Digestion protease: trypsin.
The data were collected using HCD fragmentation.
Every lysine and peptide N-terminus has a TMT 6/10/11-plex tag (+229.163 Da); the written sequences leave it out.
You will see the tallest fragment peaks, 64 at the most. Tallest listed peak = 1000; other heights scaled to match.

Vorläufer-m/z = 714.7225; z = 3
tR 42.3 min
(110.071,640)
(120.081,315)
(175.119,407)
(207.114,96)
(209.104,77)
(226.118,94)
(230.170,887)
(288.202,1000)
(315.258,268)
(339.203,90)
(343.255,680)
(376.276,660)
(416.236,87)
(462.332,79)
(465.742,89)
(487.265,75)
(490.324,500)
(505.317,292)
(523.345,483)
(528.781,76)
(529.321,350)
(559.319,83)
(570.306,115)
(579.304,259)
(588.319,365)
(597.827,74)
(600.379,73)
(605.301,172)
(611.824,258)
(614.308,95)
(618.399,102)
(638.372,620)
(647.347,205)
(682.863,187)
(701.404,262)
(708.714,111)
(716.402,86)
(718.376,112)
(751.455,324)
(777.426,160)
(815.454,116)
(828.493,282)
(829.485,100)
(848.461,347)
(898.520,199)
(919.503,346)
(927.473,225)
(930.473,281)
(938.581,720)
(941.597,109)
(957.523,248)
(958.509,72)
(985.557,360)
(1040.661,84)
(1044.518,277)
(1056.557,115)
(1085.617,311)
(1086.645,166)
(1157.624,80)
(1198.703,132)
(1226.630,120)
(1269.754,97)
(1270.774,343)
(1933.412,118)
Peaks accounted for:
m/z 120.081: imm F
m/z 230.170: whole tag
m/z 376.276: y1
m/z 416.236: b2
m/z 523.345: y2
m/z 570.306: b4-H2O
m/z 588.319: b4
m/z 638.372: y3
m/z 701.404: b5
m/z 708.714: precursor-H2O+++
m/z 751.455: y4
m/z 815.454: b6
m/z 898.520: y5
m/z 930.473: b7
m/z 985.557: y6
m/z 1044.518: b8
m/z 1226.630: b10-H2O
Putative peptide: ADATLNDNLSFLDFK (secure)
PTMs: only the fixed ones
Elemental formula: C91[13C]8H154N20[15N]2O30
Precursor error: +2.2 ppm
Intensity explained: 35%
Cleavages seen: 12 of 14
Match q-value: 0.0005
Observed mass: 2141.146 Da
Order not shown by the fragments: A1-D2, A3-T4